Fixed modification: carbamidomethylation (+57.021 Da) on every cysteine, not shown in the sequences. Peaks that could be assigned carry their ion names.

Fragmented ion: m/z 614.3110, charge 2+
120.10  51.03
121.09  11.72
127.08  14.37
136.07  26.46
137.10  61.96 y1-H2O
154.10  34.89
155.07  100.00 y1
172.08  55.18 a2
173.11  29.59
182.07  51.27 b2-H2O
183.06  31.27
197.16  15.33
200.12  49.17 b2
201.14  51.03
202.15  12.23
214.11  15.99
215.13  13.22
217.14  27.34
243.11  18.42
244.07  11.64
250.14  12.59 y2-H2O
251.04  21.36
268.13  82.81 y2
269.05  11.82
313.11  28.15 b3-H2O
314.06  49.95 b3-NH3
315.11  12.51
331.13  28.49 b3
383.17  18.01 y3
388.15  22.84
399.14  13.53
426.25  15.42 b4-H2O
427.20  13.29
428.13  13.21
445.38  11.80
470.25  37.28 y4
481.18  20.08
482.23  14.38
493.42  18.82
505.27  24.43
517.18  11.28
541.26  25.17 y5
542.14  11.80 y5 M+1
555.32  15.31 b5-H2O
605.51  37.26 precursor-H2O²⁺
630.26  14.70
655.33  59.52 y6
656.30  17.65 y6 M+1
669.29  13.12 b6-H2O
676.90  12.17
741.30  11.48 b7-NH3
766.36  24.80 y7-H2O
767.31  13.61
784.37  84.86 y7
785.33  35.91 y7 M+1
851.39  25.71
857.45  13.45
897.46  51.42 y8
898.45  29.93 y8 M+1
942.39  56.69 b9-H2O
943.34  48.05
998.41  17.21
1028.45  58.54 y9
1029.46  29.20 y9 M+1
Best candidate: QAMLENASDIK(+8.01) (near certain)
Modified residues: a heavy SILAC label on K11; Calculated monoisotopic mass: 1226.6056 Da; Matched intensity: 62%; Protein match: ATP-binding cassette sub-family F member 1 (ABCF1, Q8NE71); Location: 295-305; Protein's organism: Homo sapiens; Order taken from the database: Q1-A2

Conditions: Sampled organism(s): Homo sapiens. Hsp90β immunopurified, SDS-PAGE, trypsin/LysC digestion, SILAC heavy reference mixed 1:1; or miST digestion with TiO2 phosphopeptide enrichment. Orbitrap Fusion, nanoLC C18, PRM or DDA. MS instrument: Orbitrap Fusion. Fragments were measured at unit resolution, so match them within 0.5 m/z.